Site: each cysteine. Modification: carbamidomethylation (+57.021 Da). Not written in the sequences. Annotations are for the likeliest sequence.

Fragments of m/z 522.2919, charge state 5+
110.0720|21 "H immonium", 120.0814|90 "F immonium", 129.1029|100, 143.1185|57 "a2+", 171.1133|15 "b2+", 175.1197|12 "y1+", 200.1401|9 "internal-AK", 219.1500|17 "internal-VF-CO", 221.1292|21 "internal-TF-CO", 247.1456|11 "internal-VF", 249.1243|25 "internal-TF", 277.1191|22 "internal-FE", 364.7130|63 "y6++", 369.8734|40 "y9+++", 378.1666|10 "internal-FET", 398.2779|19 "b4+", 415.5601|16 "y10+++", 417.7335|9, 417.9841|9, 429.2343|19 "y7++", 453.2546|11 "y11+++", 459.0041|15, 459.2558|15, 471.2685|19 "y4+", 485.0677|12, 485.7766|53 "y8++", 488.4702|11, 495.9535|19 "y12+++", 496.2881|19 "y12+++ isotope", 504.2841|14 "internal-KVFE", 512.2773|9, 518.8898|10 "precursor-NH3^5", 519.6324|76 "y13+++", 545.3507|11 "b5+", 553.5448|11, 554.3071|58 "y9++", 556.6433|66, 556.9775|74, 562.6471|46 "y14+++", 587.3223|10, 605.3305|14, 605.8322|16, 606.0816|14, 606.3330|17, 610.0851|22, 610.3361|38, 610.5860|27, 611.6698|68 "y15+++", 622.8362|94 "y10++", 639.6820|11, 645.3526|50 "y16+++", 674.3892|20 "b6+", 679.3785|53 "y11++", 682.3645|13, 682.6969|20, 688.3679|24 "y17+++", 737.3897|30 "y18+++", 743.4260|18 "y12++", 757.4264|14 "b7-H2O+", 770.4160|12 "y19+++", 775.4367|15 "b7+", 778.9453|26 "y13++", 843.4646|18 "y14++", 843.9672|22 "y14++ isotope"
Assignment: AVKVFETFEAKIHHLETRPAQR (prob. 0.99)
PTMs: none
Mass error: +5.7 ppm
Share of listed intensity explained: 70%
Cleavages seen: 17 of 21
Organism: Homo sapiens
Measured neutral mass: 2606.423 Da

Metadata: Organism: Homo sapiens. The enzyme used for digestion was trypsin. Fragmentation method: HCD.